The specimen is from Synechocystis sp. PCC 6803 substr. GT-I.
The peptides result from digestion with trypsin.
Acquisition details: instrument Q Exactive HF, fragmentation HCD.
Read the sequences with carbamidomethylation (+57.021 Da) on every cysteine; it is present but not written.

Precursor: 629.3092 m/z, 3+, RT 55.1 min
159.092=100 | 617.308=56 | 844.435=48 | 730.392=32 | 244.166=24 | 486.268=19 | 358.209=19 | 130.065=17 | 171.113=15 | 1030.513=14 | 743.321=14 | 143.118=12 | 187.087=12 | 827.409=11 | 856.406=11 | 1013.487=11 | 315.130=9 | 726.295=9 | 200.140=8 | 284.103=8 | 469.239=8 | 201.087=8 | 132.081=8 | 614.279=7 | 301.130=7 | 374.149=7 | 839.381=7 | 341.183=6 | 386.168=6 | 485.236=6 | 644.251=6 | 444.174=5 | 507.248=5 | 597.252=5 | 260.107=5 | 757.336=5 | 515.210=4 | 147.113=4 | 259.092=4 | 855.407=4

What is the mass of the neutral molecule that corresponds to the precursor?
Neutral mass = 3 × (m/z − 1.00728) = 1884.906 Da.

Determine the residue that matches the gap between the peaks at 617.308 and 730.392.
Delta = 113.084; match: leucine or isoleucine (L/I) (residue mass 113.084).

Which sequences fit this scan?
1. VAENAEELWNLMQNPK: 0.99

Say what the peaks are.
a2 at 143.118, y1 at 147.113, Imm-W at 159.092, b2 at 171.113, AE internal at 201.087, y2 at 244.166, EE internal at 259.092, MQ internal at 260.107, WN internal at 301.130, AEN internal at 315.130, y3-NH3 at 341.183, y3 at 358.209, MQN internal at 374.149, AENA internal at 386.168, ENAE internal at 444.174, y4-NH3 at 469.239, b5 at 485.236, y4 at 486.268, y8-NH3++ at 507.248, b6-NH3 at 597.252, b6 at 614.279, y5 at 617.308, b7-NH3 at 726.295, y6 at 730.392, b7 at 743.321, y7-NH3 at 827.409, b8-NH3 at 839.381, y7 at 844.435, b8 at 856.406, y8-NH3 at 1013.487, y8 at 1030.513

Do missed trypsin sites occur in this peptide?
No missed cleavages.